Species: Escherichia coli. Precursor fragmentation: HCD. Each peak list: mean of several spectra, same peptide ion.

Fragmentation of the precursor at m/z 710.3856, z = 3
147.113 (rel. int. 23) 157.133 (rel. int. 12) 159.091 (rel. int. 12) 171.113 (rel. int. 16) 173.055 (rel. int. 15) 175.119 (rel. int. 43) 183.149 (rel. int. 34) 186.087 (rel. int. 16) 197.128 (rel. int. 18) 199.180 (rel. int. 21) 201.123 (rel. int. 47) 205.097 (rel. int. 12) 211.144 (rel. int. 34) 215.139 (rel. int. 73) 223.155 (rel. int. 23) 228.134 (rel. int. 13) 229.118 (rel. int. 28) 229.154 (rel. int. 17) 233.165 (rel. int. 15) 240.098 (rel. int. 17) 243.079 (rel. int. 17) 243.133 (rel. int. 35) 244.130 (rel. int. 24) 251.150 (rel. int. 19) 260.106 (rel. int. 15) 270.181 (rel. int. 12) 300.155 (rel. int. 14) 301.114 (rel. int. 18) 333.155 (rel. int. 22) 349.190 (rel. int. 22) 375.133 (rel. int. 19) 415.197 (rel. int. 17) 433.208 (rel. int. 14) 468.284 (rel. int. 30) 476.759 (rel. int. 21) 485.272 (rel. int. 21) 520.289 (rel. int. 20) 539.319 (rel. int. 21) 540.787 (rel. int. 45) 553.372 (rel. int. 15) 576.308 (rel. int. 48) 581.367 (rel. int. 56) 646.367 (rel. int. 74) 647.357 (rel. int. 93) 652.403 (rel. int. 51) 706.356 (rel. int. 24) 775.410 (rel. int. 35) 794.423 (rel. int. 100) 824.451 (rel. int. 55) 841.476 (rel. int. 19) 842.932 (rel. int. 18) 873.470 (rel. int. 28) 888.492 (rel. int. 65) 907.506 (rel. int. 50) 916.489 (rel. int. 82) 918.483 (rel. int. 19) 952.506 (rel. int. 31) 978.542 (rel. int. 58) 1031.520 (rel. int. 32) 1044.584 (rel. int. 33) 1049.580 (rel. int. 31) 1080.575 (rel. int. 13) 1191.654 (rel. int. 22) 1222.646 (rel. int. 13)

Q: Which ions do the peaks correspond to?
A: y7+ = 794.423; y6+ = 647.357; y9+ = 978.542; b6+ = 581.367; b9+ = 824.451; b7+ = 652.403; y8+ = 907.506; a2+ = 183.149; b2+ = 211.144; y10+ = 1049.580; b10+ = 952.506; b5+ = 468.284; y1+ = 147.113; y3+ = 349.190; internal FGQ = 333.155; internal PISGIA = 539.319; internal GDQ = 301.114; y2-NH3+ = 229.154; a6+ = 553.372; b11+ = 1080.575; b13+ = 1222.646

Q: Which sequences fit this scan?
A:
1. IPISGIAGDQQAALFGQLCVK (confidence 98%)

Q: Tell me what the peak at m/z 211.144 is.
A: The ion at m/z 211.144 is b2+, corresponding to the first 2 residues (IP), charge 1+.